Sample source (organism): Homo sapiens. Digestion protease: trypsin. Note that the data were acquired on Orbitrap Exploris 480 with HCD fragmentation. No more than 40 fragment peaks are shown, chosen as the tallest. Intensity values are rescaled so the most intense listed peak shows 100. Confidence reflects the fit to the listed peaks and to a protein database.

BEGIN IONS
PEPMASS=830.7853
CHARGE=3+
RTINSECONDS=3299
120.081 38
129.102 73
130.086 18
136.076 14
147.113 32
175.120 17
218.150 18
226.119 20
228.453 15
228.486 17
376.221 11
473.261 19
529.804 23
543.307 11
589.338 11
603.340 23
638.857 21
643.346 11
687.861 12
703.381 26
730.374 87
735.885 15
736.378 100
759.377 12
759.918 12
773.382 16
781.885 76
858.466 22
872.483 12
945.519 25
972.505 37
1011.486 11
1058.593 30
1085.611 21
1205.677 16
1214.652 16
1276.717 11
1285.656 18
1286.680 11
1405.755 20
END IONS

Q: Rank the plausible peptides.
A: {"KFRPLSSELFAELNKPQESAAK": "almost certain"}

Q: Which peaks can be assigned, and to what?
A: immonium F at 120.081; y1-H2O at 129.102; y1-NH3 at 130.086; y1 at 147.113; y2 at 218.150; int. PQ at 226.119; y4 at 376.221; b8(2+) at 473.261; b9(2+) at 529.804; y10(2+) at 543.307; b10(2+) at 603.340; b11(2+) at 638.857; y12(2+) at 643.346; b12(2+) at 703.381; y7 at 730.374; b13(2+) at 759.918; y8 at 858.466; b15-NH3(2+) at 872.483; b8 at 945.519; y9 at 972.505; b9 at 1058.593; y10 at 1085.611; b10 at 1205.677; y11 at 1214.652; b11 at 1276.717; y12 at 1285.656; b12 at 1405.755

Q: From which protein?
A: Origin recognition complex subunit 1 (ORC1, Q13415), residues 164 to 185.